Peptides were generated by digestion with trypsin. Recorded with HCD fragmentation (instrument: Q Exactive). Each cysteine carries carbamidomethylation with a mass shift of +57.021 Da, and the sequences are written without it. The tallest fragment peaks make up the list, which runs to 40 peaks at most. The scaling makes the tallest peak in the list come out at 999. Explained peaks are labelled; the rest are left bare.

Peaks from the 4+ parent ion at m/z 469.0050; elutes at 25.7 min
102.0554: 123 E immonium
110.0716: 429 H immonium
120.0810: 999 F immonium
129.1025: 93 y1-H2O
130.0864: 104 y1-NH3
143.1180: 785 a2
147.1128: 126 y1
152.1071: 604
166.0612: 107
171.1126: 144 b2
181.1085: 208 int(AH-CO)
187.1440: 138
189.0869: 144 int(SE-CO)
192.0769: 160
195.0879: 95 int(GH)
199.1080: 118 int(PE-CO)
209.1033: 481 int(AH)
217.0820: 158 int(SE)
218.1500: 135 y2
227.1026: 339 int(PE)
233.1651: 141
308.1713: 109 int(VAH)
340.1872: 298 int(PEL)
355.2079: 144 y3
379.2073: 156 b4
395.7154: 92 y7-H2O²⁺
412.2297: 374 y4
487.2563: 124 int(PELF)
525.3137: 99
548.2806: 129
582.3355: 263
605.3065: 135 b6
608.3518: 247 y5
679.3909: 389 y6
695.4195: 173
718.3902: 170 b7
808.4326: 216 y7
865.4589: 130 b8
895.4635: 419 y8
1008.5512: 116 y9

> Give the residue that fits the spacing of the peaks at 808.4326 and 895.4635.
They sit 87.0309 apart, and that matches serine (S) (residue mass 87.0320).

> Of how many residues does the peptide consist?
The peptide has 17 residues.

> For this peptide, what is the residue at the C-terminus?
The residue is lysine (K).

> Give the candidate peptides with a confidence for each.
1. AVAHPELFLSEAK(cr)GHAK: highly likely, 90%